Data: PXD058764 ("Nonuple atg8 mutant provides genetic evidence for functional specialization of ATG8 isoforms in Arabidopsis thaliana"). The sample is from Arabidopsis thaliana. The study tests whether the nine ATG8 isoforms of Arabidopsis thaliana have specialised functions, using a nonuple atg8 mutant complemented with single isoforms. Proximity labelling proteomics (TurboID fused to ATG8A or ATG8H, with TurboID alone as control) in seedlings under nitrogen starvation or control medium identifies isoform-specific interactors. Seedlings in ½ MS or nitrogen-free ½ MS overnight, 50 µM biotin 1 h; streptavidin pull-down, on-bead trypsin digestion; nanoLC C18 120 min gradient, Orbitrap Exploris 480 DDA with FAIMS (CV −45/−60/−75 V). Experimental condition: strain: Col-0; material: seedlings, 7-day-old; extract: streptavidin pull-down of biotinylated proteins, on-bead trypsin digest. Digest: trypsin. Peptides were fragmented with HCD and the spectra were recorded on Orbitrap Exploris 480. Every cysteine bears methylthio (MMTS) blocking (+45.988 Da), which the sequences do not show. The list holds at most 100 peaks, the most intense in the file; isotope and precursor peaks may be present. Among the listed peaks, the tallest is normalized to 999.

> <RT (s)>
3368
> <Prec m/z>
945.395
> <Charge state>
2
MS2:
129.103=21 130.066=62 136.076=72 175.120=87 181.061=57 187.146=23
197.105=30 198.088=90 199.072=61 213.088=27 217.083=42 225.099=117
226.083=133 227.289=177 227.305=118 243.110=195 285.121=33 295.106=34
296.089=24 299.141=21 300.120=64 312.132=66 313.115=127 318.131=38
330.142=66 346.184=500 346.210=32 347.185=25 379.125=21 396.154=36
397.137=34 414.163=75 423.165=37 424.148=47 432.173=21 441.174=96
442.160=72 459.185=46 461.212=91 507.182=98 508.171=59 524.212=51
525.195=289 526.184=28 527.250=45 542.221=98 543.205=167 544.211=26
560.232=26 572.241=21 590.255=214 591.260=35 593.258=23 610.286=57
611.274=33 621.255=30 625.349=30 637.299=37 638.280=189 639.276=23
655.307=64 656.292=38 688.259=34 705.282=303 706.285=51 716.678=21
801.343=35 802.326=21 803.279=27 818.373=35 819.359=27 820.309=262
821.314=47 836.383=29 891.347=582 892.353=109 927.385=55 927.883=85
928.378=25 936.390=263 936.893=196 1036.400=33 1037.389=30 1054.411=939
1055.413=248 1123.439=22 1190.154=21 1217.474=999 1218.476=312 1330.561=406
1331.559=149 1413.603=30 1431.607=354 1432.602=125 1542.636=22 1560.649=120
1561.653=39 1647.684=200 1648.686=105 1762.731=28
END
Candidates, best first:
- QNSETLYYADDEDGNR (0.99)
Modifications: none | Elemental formula: C77H112N22O34 | Calculated monoisotopic mass: 1888.7711 Da | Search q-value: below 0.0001 | Order not shown by the fragments: Q1-N2, G14-N15
Marked peaks: 136.076 = immonium Y, 175.120 = y1, 199.072 = int. SE-H2O, 217.083 = int. SE, 225.099 = b2-H2O, 226.083 = b2-NH3, 243.110 = b2, 300.120 = int. SET-H2O, 312.132 = b3-H2O, 313.115 = b3-NH3, 318.131 = int. SET, 330.142 = b3, 346.184 = y3, 347.185 = y3 13C, 432.173 = int. NSET, 441.174 = b4-H2O, 442.160 = b4-NH3, 459.185 = b4, 461.212 = y4, 542.221 = b5-H2O, 543.205 = b5-NH3, 544.211 = b5-NH3 13C, 560.232 = b5, 572.241 = y5-H2O, 590.255 = y5, 591.260 = y5 13C, 655.307 = b6-H2O, 656.292 = b6-NH3, 688.259 = y6-NH3, 705.282 = y6, 706.285 = y6 13C, 803.279 = y7-NH3, 818.373 = b7-H2O, 819.359 = b7-NH3, 820.309 = y7, 821.314 = y7 13C, 836.383 = b7, 891.347 = y8, 892.353 = y8 13C, 936.390 = precursor-H2O(2+), 936.893 = precursor-H2O(2+) 13C, 1036.400 = y9-H2O, 1037.389 = y9-NH3, 1054.411 = y9, 1055.413 = y9 13C, 1217.474 = y10, 1218.476 = y10 13C, 1330.561 = y11, 1331.559 = y11 13C, 1413.603 = y12-H2O, 1431.607 = y12, 1432.602 = y12 13C, 1542.636 = y13-H2O, 1560.649 = y13, 1561.653 = y13 13C, 1647.684 = y14, 1648.686 = y14 13C